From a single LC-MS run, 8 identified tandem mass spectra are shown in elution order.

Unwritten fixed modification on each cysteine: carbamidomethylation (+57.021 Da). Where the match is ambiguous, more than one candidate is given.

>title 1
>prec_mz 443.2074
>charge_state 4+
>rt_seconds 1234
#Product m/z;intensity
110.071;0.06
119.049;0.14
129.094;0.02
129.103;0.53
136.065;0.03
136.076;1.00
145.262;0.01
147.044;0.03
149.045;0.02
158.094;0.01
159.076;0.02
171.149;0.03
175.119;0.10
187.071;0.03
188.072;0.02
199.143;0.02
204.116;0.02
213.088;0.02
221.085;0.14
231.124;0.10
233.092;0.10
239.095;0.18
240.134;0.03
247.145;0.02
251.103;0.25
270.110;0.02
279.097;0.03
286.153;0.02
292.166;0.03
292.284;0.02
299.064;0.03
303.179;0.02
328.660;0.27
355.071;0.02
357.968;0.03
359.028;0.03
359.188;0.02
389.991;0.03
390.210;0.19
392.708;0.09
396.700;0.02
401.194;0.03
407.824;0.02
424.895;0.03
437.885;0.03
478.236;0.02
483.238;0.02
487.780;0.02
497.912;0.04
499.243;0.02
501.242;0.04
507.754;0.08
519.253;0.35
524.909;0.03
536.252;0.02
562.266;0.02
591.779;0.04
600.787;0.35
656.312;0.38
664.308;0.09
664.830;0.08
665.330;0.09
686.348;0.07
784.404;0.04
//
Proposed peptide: YDYKGETEKHESQR (99%)
Monoisotopic mass: 1768.8016 Da
Error: -0.6 ppm
Protein's organism: Homo sapiens
Explained peaks:
imm Y	136.076
y5	656.312
y4	519.253
y10²⁺	600.787
y5²⁺	328.660
a2	251.103
y3	390.210
y1	175.119
y11²⁺ 13C	665.330
y6²⁺	392.708
y11²⁺	664.830
y8²⁺	507.754
imm H	110.071
y6	784.404
y10-H2O²⁺	591.779
y12³⁺	497.912
y4-H2O	501.242
internal YK	292.166
internal GE	187.071
b2	279.097
y13³⁺	536.252
y2	303.179
y8-NH3²⁺	499.243
y2-NH3	286.153
internal GE-CO	159.076
y1-NH3	158.094

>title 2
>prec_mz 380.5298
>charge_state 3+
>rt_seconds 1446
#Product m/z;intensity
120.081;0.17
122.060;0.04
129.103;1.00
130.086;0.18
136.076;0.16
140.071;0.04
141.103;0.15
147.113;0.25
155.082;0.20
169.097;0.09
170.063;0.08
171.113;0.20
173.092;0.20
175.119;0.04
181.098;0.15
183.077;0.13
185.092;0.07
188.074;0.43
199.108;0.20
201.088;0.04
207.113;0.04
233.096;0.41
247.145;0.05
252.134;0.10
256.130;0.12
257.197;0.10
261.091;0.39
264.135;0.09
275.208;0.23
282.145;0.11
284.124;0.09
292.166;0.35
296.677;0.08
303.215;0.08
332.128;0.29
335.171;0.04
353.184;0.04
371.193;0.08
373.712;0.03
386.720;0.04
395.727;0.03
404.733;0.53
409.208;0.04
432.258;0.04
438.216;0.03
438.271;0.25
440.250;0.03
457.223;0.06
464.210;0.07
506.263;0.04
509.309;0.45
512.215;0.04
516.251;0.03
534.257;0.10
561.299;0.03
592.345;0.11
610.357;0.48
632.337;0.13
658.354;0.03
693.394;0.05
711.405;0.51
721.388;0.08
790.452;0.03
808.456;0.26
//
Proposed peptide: MEAPTTAYKK (99%)
Monoisotopic mass: 1138.5692 Da
Error: -1.5 ppm
Protein's organism: Homo sapiens
Explained peaks:
y1-H2O	129.103
y7²⁺	404.733
y6	711.405
y5	610.357
y4	509.309
a2	233.096
b2	261.091
internal YK	292.166
b3	332.128
y7	808.456
y1	147.113
y3	438.271
y2	275.208
internal TA	173.092
internal TA-H2O	155.082
internal PT-CO	171.113
internal PT	199.108
y1-NH3	130.086
imm Y	136.076
internal PT-H2O	181.098
internal AP-CO	141.103
internal EA-H2O	183.077
y5-H2O	592.345
y2-H2O	257.197
internal PTTAY	534.257
internal AP	169.097
y5-H2O²⁺	296.677
internal APTT	371.193
y6-H2O	693.394
internal EA	201.088
b5-H2O	512.215
y8²⁺	440.250
y7-H2O	790.452
y7-H2O²⁺	395.727

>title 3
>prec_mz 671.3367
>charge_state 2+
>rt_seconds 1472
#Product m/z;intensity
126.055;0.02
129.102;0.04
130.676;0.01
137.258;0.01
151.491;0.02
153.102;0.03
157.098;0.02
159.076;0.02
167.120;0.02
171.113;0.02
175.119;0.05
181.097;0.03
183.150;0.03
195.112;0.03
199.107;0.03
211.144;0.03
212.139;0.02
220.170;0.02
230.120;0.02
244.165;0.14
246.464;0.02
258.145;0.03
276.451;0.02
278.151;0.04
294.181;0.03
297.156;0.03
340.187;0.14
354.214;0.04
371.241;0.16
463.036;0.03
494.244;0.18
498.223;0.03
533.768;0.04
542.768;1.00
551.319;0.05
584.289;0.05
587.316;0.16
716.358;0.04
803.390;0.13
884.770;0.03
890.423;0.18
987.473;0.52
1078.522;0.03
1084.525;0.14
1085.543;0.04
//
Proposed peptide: VGTPPSSESEPVR (99%)
Monoisotopic mass: 1340.6572 Da
Error: +1.2 ppm
Protein's organism: Homo sapiens
Explained peaks:
y10²⁺	542.768
y9	987.473
y9²⁺	494.244
y8	890.423
y5	587.316
y3	371.241
y10	1084.525
y7	803.390
y1	175.119
y11-H2O²⁺	584.289
a2	129.102
y3-NH3	354.214
y10-H2O²⁺	533.768
y6	716.358
internal TP-H2O	181.097
internal TP	199.107
b3	258.145
internal PP	195.112
internal PPSSE	498.223
b2	157.098
internal GT	159.076
internal TP-CO	171.113

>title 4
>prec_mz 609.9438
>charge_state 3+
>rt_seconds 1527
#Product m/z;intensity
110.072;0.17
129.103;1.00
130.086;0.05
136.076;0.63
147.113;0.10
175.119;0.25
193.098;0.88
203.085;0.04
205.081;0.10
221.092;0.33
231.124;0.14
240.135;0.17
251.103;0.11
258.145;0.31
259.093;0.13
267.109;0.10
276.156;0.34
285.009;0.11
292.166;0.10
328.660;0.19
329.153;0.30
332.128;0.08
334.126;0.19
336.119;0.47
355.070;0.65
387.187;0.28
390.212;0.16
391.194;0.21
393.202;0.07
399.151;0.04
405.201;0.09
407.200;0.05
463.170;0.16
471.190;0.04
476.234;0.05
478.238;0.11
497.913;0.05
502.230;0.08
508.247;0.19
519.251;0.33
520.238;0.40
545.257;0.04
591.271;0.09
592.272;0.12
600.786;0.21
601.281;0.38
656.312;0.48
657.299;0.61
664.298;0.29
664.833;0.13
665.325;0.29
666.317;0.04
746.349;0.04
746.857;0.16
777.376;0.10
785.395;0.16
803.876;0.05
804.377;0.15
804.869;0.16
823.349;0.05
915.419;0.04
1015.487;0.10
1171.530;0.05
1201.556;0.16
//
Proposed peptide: GYDYKGETEKHESQ(deam)R (99%)
Monoisotopic mass: 1826.8071 Da
Error: +1.3 ppm
Protein's organism: Homo sapiens
Explained peaks:
a2	193.098
imm Y	136.076
y5	657.299
y11-H2O²⁺	656.312
b3	336.119
y4	520.238
y10²⁺	601.281
b2	221.092
internal EK	258.145
y5²⁺	329.153
y11²⁺	665.325
y1	175.119
y3	391.194
y8²⁺	508.247
internal EK-H2O	240.135
imm H	110.072
y12²⁺	746.857
y10	1201.556
y6	785.395
y13²⁺	804.377
y10-H2O²⁺	592.272
y8	1015.487
internal YK	292.166
internal HE	267.109
y4-H2O	502.230
y6²⁺	393.202
b10	1171.530
b2-H2O	203.085

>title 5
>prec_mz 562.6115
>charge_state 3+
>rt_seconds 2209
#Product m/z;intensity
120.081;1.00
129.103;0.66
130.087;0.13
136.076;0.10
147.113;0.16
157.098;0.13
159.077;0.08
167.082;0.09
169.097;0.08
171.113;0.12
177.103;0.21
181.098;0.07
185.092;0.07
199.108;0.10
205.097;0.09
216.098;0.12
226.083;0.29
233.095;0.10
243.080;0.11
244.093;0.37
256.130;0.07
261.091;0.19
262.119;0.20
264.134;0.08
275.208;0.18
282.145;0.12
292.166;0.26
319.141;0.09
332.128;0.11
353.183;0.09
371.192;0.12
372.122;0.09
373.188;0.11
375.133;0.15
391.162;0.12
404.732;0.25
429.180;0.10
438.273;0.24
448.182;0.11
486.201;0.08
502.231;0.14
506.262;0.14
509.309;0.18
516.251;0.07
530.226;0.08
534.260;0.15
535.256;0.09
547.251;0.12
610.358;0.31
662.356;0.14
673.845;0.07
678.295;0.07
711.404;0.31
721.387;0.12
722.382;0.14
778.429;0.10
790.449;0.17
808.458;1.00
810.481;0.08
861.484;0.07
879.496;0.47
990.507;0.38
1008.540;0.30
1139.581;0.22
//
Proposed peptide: VGFNEMEAPTTAYKK (99%)
Monoisotopic mass: 1684.8131 Da
Error: -0.2 ppm
Protein's organism: Homo sapiens
Explained peaks:
imm F	120.081
y7	808.458
a2	129.103
y8	879.496
internal NE	244.093
y6	711.404
y5	610.358
y9	1008.540
internal NE-H2O	226.083
internal YK	292.166
y7²⁺	404.732
y3	438.273
y10	1139.581
internal GF-CO	177.103
internal FN	262.119
internal EM	261.091
y4	509.309
y2	275.208
y7-H2O	790.449
y1	147.113
internal PTTAY	534.260
internal NEM	375.133
internal PTTAYK	662.356
b2	157.098
y1-NH3	130.087
internal APTT	371.192
internal FNE	391.162
b5	547.251
internal NE-CO	216.098
internal PT-CO	171.113
internal EM-H2O	243.080
internal MEA	332.128
internal GFNE	448.182
imm Y	136.076
internal EM-CO	233.095
internal PT	199.108
internal MEAP	429.180
internal GF	205.097
internal GFN	319.141
b5-NH3	530.226
internal AP	169.097
y8-H2O	861.484
b6	678.295
internal PT-H2O	181.098

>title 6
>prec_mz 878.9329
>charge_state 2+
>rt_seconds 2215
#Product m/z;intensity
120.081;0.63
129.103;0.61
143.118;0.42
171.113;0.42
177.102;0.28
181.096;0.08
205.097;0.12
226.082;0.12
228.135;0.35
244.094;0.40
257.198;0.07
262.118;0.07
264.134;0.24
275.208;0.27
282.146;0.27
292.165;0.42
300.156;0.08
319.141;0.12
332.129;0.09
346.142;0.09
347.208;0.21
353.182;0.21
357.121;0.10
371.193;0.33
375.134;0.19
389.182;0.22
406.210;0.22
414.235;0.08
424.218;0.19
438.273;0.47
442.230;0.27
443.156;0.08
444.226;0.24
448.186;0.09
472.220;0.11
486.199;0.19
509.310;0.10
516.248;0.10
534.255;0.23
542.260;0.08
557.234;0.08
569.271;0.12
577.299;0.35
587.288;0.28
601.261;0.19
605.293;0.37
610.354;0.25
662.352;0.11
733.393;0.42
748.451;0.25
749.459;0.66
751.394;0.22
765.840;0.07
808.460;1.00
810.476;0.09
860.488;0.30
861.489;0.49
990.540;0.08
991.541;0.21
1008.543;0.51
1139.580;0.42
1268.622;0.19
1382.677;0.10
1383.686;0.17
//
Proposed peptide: AVGFNEMEAPTTAYKK (99%)
Monoisotopic mass: 1755.8502 Da
Error: +0.6 ppm
Protein's organism: Homo sapiens
Explained peaks:
y7	808.460
imm F	120.081
y1-H2O	129.103
y9	1008.543
y8-H2O	861.489
y3	438.273
b2	171.113
y10	1139.580
a2	143.118
b3	228.135
internal APTT	371.193
y2	275.208
internal PTT-H2O	282.146
y5	610.354
internal PTTAY	534.255
y11	1268.622
internal NEM	375.134
b6-NH3	601.261
internal GFN	319.141
b5-NH3	472.220
internal PTTAYK	662.352
internal NEM-H2O	357.121
y4	509.310
y12	1382.677
internal GFNE	448.186
internal MEA	332.129
internal PTT	300.156
y2-H2O	257.198

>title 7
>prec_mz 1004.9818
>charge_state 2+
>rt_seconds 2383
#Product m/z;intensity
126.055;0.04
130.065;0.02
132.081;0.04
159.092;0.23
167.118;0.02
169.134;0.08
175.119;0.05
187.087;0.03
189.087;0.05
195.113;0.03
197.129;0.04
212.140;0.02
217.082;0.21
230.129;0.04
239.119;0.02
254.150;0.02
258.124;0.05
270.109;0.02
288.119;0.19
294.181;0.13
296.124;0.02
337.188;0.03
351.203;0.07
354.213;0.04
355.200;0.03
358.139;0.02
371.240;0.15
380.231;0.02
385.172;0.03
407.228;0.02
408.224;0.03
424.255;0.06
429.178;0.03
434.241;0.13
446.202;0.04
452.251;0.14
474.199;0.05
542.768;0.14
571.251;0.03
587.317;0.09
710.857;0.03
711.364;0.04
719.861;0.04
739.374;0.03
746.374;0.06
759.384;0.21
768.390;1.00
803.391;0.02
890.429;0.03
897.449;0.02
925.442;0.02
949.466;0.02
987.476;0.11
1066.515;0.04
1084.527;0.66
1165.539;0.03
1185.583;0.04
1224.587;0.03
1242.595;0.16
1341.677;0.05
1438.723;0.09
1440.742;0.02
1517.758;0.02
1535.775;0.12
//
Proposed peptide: SEAWPPVGTPPSSESEPVR (99%)
Monoisotopic mass: 2007.9538 Da
Error: -2.4 ppm
Protein's organism: Homo sapiens
Explained peaks:
y15²⁺	768.390
y10	1084.527
imm W	159.092
b2	217.082
y15-H2O²⁺	759.384
b3	288.119
y12	1242.595
y3	371.240
internal PPVGT	452.251
y10²⁺	542.768
internal PPV	294.181
y15	1535.775
y9	987.476
y5	587.317
y14	1438.723
internal PV-CO	169.134
internal PPVG	351.203
internal AW	258.124
a2	189.087
y1	175.119
b4	474.199
y13	1341.677
a4	446.202
internal PV	197.129
y14²⁺	719.861
internal AW-CO	230.129
y11	1185.583
y3-NH3	354.213
y10-H2O	1066.515
y14-H2O²⁺ 13C	711.364
y8	890.429
internal PP	195.113
b5	571.251
internal PVGT	355.200
y14-H2O²⁺	710.857
y12-H2O	1224.587
b9	925.442
y7	803.391
internal PVG	254.150
a9	897.449
internal PP-CO	167.118
b3-H2O	270.109
y15-H2O	1517.758

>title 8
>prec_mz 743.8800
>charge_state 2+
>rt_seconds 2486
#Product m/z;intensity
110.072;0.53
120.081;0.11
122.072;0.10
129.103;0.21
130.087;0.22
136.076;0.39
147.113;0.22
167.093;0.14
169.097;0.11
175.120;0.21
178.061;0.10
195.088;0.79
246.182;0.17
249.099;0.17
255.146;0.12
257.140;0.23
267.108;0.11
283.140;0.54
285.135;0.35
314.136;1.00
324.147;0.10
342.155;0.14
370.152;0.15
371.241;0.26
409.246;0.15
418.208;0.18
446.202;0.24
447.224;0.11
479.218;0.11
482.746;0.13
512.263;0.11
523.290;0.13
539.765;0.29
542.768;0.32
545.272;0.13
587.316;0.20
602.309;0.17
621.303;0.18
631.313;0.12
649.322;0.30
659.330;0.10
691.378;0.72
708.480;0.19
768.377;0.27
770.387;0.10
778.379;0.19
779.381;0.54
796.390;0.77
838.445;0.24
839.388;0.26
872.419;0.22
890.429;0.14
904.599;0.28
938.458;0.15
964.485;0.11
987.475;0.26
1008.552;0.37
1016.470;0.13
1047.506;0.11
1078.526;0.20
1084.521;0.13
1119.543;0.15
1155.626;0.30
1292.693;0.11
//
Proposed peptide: HGHFGLFPANYVK (99%)
Monoisotopic mass: 1485.7517 Da
Error: -4.2 ppm
Protein's organism: Homo sapiens
Explained peaks:
b3-H2O	314.136
b2	195.088
b7	796.390
y6	691.378
internal PAN	283.140
imm H	110.072
imm Y	136.076
y9	1008.552
internal HF	285.135
b6	649.322
y10	1155.626
b10²⁺	539.765
y7	838.445
internal PANY	446.202
internal HF-CO	257.140
y1-NH3	130.087
y1	147.113
y1-H2O	129.103
b10	1078.526
b7-H2O	778.379
b11²⁺	621.303
y2	246.182
y3	409.246
a2	167.093
internal GHF	342.155
internal PANYV	545.272
y4	523.290
b9²⁺	482.746
b6-H2O	631.313
b8²⁺	447.224
imm F	120.081
internal PA	169.097
b9	964.485
y11	1292.693
b4	479.218

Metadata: The analysed material came from Homo sapiens. Fragmentation technique: HCD.